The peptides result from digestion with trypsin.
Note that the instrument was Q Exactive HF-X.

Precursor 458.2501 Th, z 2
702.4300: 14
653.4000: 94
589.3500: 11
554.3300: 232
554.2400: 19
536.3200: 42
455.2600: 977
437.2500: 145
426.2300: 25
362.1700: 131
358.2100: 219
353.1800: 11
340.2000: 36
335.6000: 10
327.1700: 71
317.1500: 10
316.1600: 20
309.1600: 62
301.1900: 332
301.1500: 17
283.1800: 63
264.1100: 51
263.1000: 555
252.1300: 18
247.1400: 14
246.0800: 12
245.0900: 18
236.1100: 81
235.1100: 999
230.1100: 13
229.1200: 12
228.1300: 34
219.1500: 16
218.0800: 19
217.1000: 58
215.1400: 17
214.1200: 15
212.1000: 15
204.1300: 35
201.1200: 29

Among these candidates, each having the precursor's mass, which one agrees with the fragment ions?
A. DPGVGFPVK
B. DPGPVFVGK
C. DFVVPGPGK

Selected: C, DFVVPGPGK. Matched b and y ions: 0 for A, 0 for B and 8 for C.

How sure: 99%
Fragment assignments: 235.1100 -> a2+, 455.2600 -> y5+, 263.1000 -> b2+, 301.1900 -> y3+, 554.3300 -> y6+, 358.2100 -> y4+, 362.1700 -> b3+, 653.4000 -> y7+, 340.2000 -> y4-H2O+, 228.1300 -> y5++, 245.0900 -> b2-H2O+